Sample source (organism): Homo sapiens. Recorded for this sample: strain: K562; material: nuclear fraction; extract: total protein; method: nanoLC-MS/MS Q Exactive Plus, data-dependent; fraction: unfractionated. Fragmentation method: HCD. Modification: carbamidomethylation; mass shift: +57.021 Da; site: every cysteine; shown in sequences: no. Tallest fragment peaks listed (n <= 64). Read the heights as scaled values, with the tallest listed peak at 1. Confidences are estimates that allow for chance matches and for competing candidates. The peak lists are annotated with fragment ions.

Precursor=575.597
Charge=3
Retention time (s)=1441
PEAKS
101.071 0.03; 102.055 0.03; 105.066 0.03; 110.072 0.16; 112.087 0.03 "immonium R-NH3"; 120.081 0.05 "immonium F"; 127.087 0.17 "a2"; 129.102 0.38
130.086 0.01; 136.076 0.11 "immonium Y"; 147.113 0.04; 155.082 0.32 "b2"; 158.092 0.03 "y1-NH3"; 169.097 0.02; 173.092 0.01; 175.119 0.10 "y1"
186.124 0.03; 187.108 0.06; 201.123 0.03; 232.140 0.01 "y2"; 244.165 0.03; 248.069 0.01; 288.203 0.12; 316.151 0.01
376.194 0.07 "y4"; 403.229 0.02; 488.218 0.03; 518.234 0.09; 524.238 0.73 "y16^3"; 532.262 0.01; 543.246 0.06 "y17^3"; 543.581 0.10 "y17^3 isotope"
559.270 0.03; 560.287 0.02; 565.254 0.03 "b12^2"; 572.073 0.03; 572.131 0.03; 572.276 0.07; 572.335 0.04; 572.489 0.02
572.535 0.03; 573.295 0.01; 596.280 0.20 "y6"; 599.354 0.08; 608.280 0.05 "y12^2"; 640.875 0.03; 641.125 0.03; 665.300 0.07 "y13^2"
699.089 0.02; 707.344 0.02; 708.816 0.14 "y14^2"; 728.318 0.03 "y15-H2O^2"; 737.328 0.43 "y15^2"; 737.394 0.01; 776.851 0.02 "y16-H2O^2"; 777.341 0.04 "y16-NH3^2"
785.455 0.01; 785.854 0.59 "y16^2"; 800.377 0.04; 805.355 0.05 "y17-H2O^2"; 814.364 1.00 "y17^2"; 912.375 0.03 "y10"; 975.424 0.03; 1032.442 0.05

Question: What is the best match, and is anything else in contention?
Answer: PGPGSNFRGGSDGYGSGR (very strong, 99%)